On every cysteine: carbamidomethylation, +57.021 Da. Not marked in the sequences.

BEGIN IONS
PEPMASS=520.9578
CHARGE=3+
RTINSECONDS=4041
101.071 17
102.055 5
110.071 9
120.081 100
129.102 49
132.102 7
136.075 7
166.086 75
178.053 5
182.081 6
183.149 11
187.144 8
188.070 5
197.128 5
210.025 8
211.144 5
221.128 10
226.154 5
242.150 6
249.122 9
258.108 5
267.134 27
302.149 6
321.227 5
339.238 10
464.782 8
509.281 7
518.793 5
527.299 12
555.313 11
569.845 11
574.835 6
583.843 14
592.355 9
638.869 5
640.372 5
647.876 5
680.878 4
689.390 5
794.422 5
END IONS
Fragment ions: 101.07 (Q immonium); 102.06 (E immonium); 120.08 (F immonium); 166.09 (y1); 183.15 (PI-28 internal); 211.14 (PI internal); 226.15 (b2); 242.15 (IQ internal); 249.12 (y2-18); 258.11 (QE internal); 267.13 (y2); 321.23 (b3-18); 339.24 (b3); 527.30 (b9^2); 555.31 (b5); 574.84 (b10-18^2); 583.84 (b10^2); 638.87 (b11-18^2); 647.88 (b11^2); 689.39 (b12-18^2)
Putative IDs: {"KPISEKIQEIQTF": "99%"}
Modifications: none
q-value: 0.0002
Precursor neutral mass: 1559.852 Da

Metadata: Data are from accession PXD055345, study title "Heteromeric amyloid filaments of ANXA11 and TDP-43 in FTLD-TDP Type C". The material is from Homo sapiens. The sample: material: prefrontal cortex, sarkosyl-insoluble filament extract; clinical group: FTLD-TDP type C; extract: sarkosyl-insoluble, chymotrypsin digest; fraction: 4. Digestion was done with chymotrypsin. The fragmentation method was HCD, and the measurements were made on Q Exactive Plus.